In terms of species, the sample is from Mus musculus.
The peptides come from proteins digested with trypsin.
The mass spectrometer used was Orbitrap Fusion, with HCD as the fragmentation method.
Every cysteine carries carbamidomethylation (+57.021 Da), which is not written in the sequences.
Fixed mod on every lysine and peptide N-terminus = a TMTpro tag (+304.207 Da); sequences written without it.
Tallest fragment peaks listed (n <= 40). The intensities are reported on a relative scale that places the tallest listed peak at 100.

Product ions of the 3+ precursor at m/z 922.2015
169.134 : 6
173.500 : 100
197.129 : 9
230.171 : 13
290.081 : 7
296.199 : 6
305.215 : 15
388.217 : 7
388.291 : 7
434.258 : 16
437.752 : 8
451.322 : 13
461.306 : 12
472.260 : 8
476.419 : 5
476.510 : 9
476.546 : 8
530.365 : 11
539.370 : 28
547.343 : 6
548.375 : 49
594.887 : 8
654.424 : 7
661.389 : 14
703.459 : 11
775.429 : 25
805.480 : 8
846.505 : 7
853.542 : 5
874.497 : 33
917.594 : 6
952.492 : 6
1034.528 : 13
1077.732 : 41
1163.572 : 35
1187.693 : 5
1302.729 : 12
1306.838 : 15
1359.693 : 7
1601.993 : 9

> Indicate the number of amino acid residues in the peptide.
Length: 16 residues.

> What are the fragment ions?
451.322,y1 +K
548.375,y2 +P
1077.732,y4 +PK
539.370,y4^2
1306.838,y6 +TQ
703.459,y7^2 +V
434.258,b1 +E
547.343,b2 +L
661.389,b3 +N
775.429,b4 +N
874.497,b5 +V
1034.528,b6 +C
1163.572,b7 +E
1359.693,b9 +PV
530.365,y2-18
594.887,y5-17^2
846.505,a5
169.134,internal-PV-28
197.129,internal-PV
290.081,internal-CE
296.199,internal-PVV
305.215,intact tag

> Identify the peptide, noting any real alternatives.
ELNNVCEPVVTQPKPK - 0.99

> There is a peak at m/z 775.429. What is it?
m/z 775.429 is due to b4, that is, the first 4 residues (ELNN), charge 1+.

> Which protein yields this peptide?
Heat shock protein 105 kDa (Hsph1, Q61699), residues 792 to 807.

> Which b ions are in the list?
b1, b2, b3, b4, b5, b6, b7 and b9.